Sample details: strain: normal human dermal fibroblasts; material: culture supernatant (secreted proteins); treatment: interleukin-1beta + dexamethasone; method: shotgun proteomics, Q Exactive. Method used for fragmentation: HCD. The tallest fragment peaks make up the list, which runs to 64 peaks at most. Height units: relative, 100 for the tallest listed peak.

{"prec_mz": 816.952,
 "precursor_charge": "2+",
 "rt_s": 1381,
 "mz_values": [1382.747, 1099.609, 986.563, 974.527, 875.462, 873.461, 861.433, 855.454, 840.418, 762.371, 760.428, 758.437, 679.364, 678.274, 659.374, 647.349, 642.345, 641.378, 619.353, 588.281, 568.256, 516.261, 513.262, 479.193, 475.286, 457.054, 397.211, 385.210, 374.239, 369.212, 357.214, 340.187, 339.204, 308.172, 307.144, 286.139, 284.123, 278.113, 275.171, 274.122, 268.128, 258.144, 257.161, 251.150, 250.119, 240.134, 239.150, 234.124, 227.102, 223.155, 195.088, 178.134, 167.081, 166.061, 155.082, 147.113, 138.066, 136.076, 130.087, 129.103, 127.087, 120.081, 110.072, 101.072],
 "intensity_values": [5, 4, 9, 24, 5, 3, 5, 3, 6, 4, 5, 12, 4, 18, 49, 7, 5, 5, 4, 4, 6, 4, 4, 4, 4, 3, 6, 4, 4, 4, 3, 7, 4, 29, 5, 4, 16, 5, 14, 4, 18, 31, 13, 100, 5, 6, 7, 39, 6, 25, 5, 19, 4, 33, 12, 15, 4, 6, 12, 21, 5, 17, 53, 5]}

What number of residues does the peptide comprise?
It has 15 residues.

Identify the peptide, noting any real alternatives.
LHGPEILDVPSTVQK (prob. 99%)

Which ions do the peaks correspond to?
101.07: immonium Q, 110.07: immonium H, 127.09: int GP-CO, 129.10: y1-H2O, 130.09: y1-NH3, 147.11: y1, 155.08: int GP, 195.09: int HG, 223.16: a2, 227.10: int PE, 251.15: b2, 257.16: y2-H2O, 258.14: y2-NH3, 268.13: int PST-H2O, 275.17: y2, 284.12: int GPE, 286.14: int PST, 308.17: b3, 340.19: int PEI, 357.21: y3-NH3, 374.24: y3, 385.21: int VPST, 397.21: int GPEI, 475.29: y4, 513.26: int PSTVQ, 516.26: b5-H2O, 619.35: a6, 642.35: y6-NH3, 647.35: b6, 659.37: y6, 758.44: y7, 760.43: b7, 855.45: y8-H2O, 873.46: y8, 875.46: b8, 974.53: b9, 1382.75: y13

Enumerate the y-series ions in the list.
y1, y2, y3, y4, y6, y7, y8 and y13.

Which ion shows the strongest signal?
The ion observed at m/z 251.150 is b2. It represents the first 2 residues (LH), charge 1+.

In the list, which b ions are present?
b2, b3, b6, b7, b8 and b9.

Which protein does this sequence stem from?
Fibronectin (FN1, P02751), residues 2096 to 2110.